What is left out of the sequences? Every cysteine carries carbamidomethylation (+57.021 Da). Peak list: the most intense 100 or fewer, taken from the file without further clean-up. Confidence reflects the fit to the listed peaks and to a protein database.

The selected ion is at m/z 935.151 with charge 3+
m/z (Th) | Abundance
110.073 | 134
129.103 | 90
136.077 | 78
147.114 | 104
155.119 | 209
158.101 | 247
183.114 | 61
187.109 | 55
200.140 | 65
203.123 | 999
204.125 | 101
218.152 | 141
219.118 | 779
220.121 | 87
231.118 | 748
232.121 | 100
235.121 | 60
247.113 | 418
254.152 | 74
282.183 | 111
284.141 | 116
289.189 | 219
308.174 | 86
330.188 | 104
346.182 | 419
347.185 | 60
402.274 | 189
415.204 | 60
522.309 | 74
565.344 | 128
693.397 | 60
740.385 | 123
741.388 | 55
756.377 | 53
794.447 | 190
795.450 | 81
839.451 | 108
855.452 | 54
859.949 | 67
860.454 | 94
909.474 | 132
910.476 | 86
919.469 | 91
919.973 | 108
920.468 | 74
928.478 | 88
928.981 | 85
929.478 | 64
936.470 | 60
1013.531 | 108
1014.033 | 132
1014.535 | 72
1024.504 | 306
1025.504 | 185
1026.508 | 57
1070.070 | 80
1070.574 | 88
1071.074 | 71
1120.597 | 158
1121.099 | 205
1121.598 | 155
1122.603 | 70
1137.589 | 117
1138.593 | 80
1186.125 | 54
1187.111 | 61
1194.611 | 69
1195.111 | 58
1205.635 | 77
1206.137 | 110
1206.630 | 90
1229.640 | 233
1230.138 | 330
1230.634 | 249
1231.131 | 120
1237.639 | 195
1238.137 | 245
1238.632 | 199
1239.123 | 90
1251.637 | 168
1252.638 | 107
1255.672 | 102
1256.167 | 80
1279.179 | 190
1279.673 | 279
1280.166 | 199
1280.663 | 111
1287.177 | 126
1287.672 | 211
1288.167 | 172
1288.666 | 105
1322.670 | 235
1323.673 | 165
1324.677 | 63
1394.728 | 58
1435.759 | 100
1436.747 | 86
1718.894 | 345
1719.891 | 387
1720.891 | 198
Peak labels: 147.114 y1 | 218.152 y2 | 289.189 y3 | 402.274 y4 | 565.344 y5 | 693.397 y6 | 794.447 y7 | 909.474 y8 | 1024.504 y9 | 1137.589 y10 | 1251.637 y11 | 1322.670 y12 | 1435.759 y13 | 1718.894 y15 | 859.949 y15(2+) | 928.478 y16(2+) | 1013.531 y18(2+) | 1070.070 y19(2+) | 1120.597 y20(2+) | 1186.125 y21(2+) | 1229.640 y22(2+) | 1279.179 y23(2+) | 247.113 b2 | 346.182 b3 | 129.103 y1-H2O | 200.140 y2-H2O | 919.469 y16-H2O(2+) | 183.114 b2-CH4SO | 282.183 b3-CH4SO | 415.204 b4-H2O | 219.118 a2 | 187.109 internal VS | 235.121 internal HP | 284.141 internal PW | 308.174 internal GLH | 110.073 immonium H | 136.077 immonium Y | 220.121 a2 M+1 | 347.185 b3 M+1 | 795.450 y7 M+1 | 860.454 y15(2+) M+1 | 910.476 y8 M+1 | 919.973 y16-H2O(2+) M+1 | 920.468 y16-H2O(2+) M+2 | 928.981 y16(2+) M+1 | 929.478 y16(2+) M+2 | 1014.033 y18(2+) M+1 | 1014.535 y18(2+) M+2 | 1025.504 y9 M+1 | 1026.508 y9 M+2 | 1070.574 y19(2+) M+1 | 1071.074 y19(2+) M+2 | 1121.099 y20(2+) M+1 | 1121.598 y20(2+) M+2 | 1138.593 y10 M+1 | 1230.138 y22(2+) M+1 | 1230.634 y22(2+) M+2 | 1231.131 y22(2+) M+3 | 1252.638 y11 M+1 | 1279.673 y23(2+) M+1 | 1280.166 y23(2+) M+2 | 1280.663 y23(2+) M+3 | 1323.673 y12 M+1 | 1324.677 y12 M+2 | 1719.891 y15 M+1 | 1720.891 y15 M+2
Leading candidate: M(+15.99)VVSMTLGLHPWIANIDDTQYLAAK
Certainty: firm, 98%
Lower-ranked matches: none
Modified residues: oxidation on M1
Chemical formula: C126H199N31O37S2
Theoretical neutral mass: 2802.4085 Da
Observed mass: 2802.431 Da
Stretches of unproven order: M1-V2, G8-L9, P11-W12

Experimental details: Sample source (organism): Homo sapiens. The enzyme used for digestion was trypsin. MS2 fragmentation method: HCD.